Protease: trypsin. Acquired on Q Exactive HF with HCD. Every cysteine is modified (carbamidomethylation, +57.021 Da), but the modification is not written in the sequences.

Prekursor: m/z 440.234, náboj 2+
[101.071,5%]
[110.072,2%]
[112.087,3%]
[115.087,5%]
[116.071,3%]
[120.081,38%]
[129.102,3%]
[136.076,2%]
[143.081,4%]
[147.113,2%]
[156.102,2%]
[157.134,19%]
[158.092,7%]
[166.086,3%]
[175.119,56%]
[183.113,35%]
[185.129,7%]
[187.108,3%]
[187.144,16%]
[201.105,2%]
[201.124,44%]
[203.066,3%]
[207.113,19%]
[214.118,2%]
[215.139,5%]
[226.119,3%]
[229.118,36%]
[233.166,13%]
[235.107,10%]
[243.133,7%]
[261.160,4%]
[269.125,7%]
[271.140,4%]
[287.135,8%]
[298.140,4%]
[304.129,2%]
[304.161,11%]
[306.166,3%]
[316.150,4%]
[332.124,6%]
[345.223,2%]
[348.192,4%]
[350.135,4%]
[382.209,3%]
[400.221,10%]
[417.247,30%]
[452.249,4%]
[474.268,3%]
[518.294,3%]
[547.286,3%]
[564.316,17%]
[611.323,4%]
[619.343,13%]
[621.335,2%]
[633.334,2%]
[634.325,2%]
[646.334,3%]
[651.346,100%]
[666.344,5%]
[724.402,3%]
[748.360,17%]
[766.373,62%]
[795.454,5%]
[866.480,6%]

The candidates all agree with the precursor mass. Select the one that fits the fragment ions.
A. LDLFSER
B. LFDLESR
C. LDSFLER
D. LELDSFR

Answer: C (LDSFLER).

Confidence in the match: confident
Annotation:
175.119	y1
304.161	y2
417.247	y3
564.316	y4
651.346	y5
766.373	y6
229.118	b2
316.150	b3
158.092	y1-NH3
287.135	y2-NH3
400.221	y3-NH3
547.286	y4-NH3
633.334	y5-H2O
634.325	y5-NH3
748.360	y6-H2O
298.140	b3-H2O
201.124	a2
203.066	int DS
207.113	int SF-CO
215.139	int LE-CO
233.166	int FL-CO
235.107	int SF
243.133	int LE
261.160	int FL
332.124	int DSF-H2O
348.192	int SFL
350.135	int DSF
112.087	R-NH3 immonium
120.081	F immonium